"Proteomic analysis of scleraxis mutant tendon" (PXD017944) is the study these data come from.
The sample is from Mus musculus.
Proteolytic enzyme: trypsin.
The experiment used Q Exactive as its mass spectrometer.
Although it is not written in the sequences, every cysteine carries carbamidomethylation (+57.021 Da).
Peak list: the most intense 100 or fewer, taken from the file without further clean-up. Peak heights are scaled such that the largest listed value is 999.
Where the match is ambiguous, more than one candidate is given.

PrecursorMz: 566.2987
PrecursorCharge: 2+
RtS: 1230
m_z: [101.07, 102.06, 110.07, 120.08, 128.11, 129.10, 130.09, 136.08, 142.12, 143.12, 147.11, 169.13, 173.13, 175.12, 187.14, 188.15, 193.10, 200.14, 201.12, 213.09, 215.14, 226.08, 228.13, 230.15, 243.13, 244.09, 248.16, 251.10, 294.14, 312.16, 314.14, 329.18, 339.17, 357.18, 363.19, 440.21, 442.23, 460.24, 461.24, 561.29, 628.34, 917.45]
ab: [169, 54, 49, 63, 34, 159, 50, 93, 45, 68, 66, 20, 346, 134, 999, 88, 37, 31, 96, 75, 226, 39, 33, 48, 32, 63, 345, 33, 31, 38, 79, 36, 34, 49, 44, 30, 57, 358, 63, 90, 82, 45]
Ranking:
1) TLENLTPDTK [98%]
PTMs: none
Elemental formula: C48H82N12O19
Mass error: +0.8 ppm
Share of listed intensity explained: 71%
Source protein: Collagen alpha-1(XII) chain (Col12a1, Q60847)
Location: 778-787
Protein's organism: Mus musculus
Order not fixed by the main ion series: T1-L2, E3-L5
Fragment annotation: 147.11: y1, 248.16: y2, 363.19: y3, 460.24: y4, 561.29: y5, 917.45: y8, 215.14: b2, 129.10: y1-18, 130.09: y1-17, 230.15: y2-18, 442.23: y4-18, 440.21: b4-18, 187.14: a2, 200.14: int. NL-28, 213.09: int. PD, 226.08: int. EN-18, 228.13: int. NL, 243.13: int. LE, 244.09: int. EN, 314.14: int. TPD, 329.18: int. NLT, 339.17: int. LEN-18, 357.18: int. LEN, 102.06: imm E, 188.15: a2+i, 461.24: y4+i